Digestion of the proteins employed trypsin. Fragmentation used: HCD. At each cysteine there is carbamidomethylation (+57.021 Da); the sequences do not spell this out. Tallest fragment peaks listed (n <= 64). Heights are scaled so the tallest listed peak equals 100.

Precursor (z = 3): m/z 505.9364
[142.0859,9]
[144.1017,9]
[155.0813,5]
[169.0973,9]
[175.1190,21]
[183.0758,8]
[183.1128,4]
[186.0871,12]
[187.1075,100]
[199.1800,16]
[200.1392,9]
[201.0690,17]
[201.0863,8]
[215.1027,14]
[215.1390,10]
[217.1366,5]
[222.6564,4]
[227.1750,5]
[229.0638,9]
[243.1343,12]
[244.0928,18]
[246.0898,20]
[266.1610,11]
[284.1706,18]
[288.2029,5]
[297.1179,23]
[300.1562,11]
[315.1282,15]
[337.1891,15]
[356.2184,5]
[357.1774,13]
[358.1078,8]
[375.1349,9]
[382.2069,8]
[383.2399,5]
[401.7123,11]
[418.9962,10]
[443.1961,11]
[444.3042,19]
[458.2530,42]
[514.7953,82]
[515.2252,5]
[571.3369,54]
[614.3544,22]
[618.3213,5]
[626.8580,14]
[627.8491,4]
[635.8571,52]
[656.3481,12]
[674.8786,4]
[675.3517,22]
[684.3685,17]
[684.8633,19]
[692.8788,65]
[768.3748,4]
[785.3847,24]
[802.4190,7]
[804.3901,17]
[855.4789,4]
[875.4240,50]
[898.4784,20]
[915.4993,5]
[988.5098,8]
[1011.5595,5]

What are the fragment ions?
175.12	y1
199.18	internal LL-CO
215.14	internal EL-CO
222.66	y3++
227.18	internal LL
229.06	b2-NH3
243.13	internal EL
244.09	internal NE
246.09	b2
288.20	y2
337.19	y5++
356.22	internal ELL
357.18	internal NEL
358.11	b3-NH3
375.13	b3
401.71	y6++
444.30	y3
458.25	y7++
514.80	y8++
571.34	y9++
626.86	y10-H2O++
635.86	y10++
656.35	y5-NH3
684.37	y11-NH3++
692.88	y11++
785.38	y6-NH3
802.42	y6
898.48	y7-NH3
915.50	y7
1011.56	y8-NH3

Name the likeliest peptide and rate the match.
MNELLIENDRLR (95%)